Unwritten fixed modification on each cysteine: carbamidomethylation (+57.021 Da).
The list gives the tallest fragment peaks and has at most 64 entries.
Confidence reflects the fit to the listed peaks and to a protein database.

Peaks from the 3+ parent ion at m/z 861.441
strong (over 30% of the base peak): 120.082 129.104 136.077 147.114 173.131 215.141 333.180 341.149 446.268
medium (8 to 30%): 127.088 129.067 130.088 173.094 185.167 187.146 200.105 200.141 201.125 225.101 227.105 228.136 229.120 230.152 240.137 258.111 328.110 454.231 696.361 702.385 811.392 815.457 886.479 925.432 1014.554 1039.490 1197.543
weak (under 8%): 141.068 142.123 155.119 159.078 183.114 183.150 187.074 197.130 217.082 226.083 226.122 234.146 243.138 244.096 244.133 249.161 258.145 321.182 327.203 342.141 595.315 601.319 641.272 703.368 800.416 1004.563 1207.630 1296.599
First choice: ITTKEEIAQVASISANNDSYIGEK picked at isotope +1 (good)
Elemental formula: C110H181N29O42
Calculated monoisotopic mass: 2580.2919 Da
Precursor neutral mass: 2581.301 Da (M+1 peak)
Residues whose order the peaks leave open: I1-T2, T3-I7, A8-Q9, V10-I13, S14-A15, S19-Y20, G22-E23
Annotation:
y1-H2O: 129.104
y1-NH3: 130.088
immonium Y: 136.077
y1: 147.114
a2: 187.146
b2-H2O: 197.130
b2: 215.141
y2-H2O: 258.145
y3: 333.180
y4: 446.268
y6: 696.361
y7: 811.392
b7: 815.457
y8: 925.432
b9: 1014.554
y9: 1039.490
y11: 1197.543

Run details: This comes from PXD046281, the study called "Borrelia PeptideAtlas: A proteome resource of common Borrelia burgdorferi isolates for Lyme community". Origin (species): Borreliella burgdorferi.